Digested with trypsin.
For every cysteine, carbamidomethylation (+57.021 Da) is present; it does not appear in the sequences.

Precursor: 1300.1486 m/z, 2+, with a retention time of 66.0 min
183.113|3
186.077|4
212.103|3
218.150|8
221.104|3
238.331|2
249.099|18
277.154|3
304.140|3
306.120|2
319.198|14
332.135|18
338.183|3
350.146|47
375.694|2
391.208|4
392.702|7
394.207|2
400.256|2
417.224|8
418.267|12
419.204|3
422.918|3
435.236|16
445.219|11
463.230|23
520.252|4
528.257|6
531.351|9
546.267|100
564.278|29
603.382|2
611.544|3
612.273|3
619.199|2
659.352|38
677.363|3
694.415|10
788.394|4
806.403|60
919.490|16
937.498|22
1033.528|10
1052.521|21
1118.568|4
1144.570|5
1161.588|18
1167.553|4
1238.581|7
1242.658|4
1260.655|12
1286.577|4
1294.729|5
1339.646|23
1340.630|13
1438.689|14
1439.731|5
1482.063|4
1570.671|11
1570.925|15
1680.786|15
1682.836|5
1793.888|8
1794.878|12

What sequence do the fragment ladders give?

The neutral mass is 2598.283 Da for the 2+ precursor at m/z 1300.1486.

We read the y series from the C-terminus, starting from water plus a proton (19.018):
y2 218.150: +199.132 = a gap (could be A + K, in either order)
y3 319.198: +101.048 = T
y4 418.267: +99.069 = V
y5 531.351: +113.084 = L/I
y6 694.415: +163.064 = Y
y 937.498: +243.083 = a gap (could be D + Q, or E + N, or G + W, in either order)
y 1052.521: +115.023 = D
y 1167.553: +115.032 = D
y 1238.581: +71.028 = A
y 1339.646: +101.065 = T
y 1793.888: +454.242 = an unread stretch
Mass difference, last y ion to MH+: 805.40 = an unread stretch

The b series is read from the N-terminus and starts from a proton (1.007):
b2 249.099: +248.092 = a gap (could be M(+15.99) + T, in either order)
b3 350.146: +101.047 = T
b4 463.230: +113.084 = L/I
b5 564.278: +101.048 = T
b6 677.363: +113.085 = L/I
b7 806.403: +129.040 = E
b8 919.490: +113.087 = L/I
b9 1033.528: +114.038 = N
b10 1161.588: +128.060 = Q
b11 1260.655: +99.067 = V

From these steps alone: <gap 248.092>TLTLELNQVTADD<gap 243.083>YLVT<gap 199.132>. Mass does not tell L from I, so L stands for either.

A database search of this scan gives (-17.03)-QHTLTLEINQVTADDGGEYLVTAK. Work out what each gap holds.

(-17.03)-QH accounts for the 248.092 gap (calc. 248.091).
GGE accounts for the 243.083 gap (calc. 243.086).
AK accounts for the 199.132 gap (calc. 199.132).
The peptide's calculated mass is 2598.281 Da.

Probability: 0.99
What each peak is:
  218.150 y_2
  221.104 a_2
  249.099 b_2
  277.154 internal YL
  319.198 y_3
  332.135 b_3-H2O
  350.146 b_3
  400.256 y_4-H2O
  418.267 y_4
  435.236 a_4
  445.219 b_4-H2O
  463.230 b_4
  531.351 y_5
  546.267 b_5-H2O
  564.278 b_5
  659.352 b_6-H2O
  677.363 b_6
  694.415 y_6
  788.394 b_7-H2O
  806.403 b_7
  919.490 b_8
  937.498 y_9
  1033.528 b_9
  1052.521 y_10
  1144.570 b_10-NH3
  1161.588 b_10
  1167.553 y_11
  1238.581 y_12
  1242.658 b_11-H2O
  1260.655 b_11
  1339.646 y_13
  1793.888 y_17
  1794.878 y_17 iso1